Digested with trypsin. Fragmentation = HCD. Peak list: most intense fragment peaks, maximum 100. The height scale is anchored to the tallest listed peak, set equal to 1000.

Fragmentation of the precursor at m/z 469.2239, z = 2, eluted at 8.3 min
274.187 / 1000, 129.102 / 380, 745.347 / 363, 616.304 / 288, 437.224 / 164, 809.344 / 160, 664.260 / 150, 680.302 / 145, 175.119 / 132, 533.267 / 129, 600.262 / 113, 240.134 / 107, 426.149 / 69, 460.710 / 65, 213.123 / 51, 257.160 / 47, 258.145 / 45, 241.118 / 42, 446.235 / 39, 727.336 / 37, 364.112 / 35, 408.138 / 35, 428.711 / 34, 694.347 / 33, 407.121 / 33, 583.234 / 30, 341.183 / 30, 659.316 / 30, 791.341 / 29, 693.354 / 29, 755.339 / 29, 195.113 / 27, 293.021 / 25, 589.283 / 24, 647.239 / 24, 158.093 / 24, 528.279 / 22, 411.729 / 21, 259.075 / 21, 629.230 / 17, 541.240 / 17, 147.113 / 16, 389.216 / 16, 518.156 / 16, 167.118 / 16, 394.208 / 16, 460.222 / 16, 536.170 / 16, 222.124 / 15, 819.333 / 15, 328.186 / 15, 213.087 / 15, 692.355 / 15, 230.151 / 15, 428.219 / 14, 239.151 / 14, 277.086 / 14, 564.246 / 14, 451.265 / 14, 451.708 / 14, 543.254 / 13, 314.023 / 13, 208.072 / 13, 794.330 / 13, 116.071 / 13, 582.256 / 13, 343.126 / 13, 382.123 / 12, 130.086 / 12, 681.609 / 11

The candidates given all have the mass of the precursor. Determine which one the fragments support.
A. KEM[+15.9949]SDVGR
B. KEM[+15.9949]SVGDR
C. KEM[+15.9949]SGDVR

C: KEM[+15.9949]SGDVR. Number of matched b and y ions: 6 for A, 6 for B and 9 for C.

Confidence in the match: almost certain
Assignments: {"y1-NH3+": 158.093, "y1+": 175.119, "a2+": 230.151, "b2-H2O+": 240.134, "b2-NH3+": 241.118, "y2-NH3+": 257.160, "b2+": 258.145, "int EM[+15.9949]-H2O": 259.075, "y2+": 274.187, "int EM[+15.9949]": 277.086, "b3-CH4SO+": 341.183, "y3+": 389.216, "int M[+15.9949]SGD": 407.121, "parent-CH4SO++": 437.224, "y4+": 446.235, "parent-H2O++": 460.222, "parent-NH3++": 460.710, "y5+": 533.267, "b6-CH4SO+": 600.262, "y6-CH4SO+": 616.304, "b6-NH3+": 647.239, "b6+": 664.260, "y6+": 680.302, "y7-CH4SO+": 745.347, "y7-H2O+": 791.341, "y7+": 809.344}